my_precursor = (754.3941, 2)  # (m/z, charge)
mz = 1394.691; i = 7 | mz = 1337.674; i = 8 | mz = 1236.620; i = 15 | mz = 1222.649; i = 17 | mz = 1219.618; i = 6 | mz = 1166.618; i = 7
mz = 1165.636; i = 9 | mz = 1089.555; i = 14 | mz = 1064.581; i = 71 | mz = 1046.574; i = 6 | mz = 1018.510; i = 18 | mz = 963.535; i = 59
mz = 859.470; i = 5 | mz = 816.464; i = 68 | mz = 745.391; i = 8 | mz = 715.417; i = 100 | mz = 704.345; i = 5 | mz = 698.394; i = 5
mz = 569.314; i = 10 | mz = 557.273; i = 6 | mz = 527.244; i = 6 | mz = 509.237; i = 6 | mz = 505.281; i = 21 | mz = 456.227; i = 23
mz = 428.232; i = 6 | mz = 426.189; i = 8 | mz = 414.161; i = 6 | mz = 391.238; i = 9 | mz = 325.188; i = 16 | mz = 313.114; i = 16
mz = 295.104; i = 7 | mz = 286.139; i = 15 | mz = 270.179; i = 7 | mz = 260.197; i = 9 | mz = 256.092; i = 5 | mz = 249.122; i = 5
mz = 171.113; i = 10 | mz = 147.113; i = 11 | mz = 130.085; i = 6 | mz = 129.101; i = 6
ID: LGDGTTFTPINMIK (prob. 0.99)
Modified residues: none | Molecular formula: C67H110N16O21S | Error: -1.0 ppm | Bond coverage: 12 of 13 | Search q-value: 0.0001 | Measured neutral mass: 1506.774 Da | Order not fixed by the main ion series: P9-I10
What each peak is:
ion	m/z
y6	715.42
y9	1064.58
y7	816.46
y8	963.54
internal PINM	456.23
y4	505.28
y11	1222.65
internal PIN	325.19
b3	286.14
y1	147.11
b2	171.11
internal PINMI	569.31
y3	391.24
y10	1165.64
y2	260.20
y12	1337.67
p-H2O++	745.39
y13	1394.69
y9-H2O	1046.57
b6-H2O	527.24
y1-H2O	129.10
y1-NH3	130.09
internal TF	249.12
y6-NH3	698.39

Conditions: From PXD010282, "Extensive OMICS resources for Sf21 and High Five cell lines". Species in the dataset: Spodoptera frugiperda and Trichoplusia ni. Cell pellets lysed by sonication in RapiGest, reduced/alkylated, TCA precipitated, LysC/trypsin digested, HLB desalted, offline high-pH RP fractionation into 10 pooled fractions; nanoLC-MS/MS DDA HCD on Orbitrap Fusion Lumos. Experimental condition: strain: High Five; material: cells; extract: tryptic peptides, high pH reversed-phase prefractionated; method: MaxQuant Andromeda peak list, HCD FTMS. Proteolytic enzyme: trypsin. Fragments with a clear isotope pattern were recalculated as singly charged ions.